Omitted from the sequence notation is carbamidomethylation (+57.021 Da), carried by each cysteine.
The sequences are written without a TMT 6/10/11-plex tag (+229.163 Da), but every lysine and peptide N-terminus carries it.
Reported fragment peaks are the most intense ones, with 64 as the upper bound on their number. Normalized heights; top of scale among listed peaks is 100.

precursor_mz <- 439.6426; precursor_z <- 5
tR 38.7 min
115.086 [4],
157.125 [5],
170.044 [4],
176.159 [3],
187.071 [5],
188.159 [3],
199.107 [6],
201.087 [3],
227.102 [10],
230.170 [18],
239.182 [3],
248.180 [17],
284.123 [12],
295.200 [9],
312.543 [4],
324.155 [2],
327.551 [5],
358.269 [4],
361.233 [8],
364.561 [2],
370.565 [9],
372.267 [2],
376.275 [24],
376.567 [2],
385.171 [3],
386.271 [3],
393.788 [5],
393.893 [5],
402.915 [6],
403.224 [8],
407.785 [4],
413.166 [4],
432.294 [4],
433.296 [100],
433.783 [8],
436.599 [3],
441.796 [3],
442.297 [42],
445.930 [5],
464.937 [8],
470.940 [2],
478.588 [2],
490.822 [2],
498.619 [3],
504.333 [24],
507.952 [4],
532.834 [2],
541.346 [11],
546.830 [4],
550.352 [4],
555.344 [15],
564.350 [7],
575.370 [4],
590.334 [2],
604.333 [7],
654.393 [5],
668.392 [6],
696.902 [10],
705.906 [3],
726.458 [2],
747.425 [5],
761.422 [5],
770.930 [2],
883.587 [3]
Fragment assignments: internal EG at 187.071; internal PE-CO at 199.107; internal EA at 201.087; internal PE at 227.102; intact tag at 230.170; internal PEG at 284.123; internal PEP at 324.155; b2²⁺ at 372.267; y1 at 376.275; b1 at 386.271; b6³⁺ at 403.224; b3²⁺ at 407.785; internal EPEG at 413.166; y2 at 433.296; b4-H3PO4²⁺ at 442.297; b8³⁺ at 478.588; b5-H3PO4²⁺ at 490.822; y3 at 504.333; b6-H3PO4²⁺ at 555.344; y4 at 575.370; b6²⁺ at 604.333; b8-H3PO4²⁺ at 668.392; b9-H3PO4²⁺ at 696.902; b4-H3PO4 at 883.587
Matches:
* RKAS(+79.97)PEPEGEAAGK: 99%
From protein: Interferon regulatory factor 2-binding protein 1 (IRF2BP1, Q8IU81)
Position in protein: 381-394
Protein's organism: Homo sapiens
Order not fixed by the main ion series: S4-E6, P7-E8, G9-E10

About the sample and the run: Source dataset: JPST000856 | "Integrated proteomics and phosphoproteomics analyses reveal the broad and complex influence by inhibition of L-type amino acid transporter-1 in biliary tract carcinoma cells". Organism of origin: Homo sapiens. Protease for the digest: trypsin. Instrument: Q Exactive.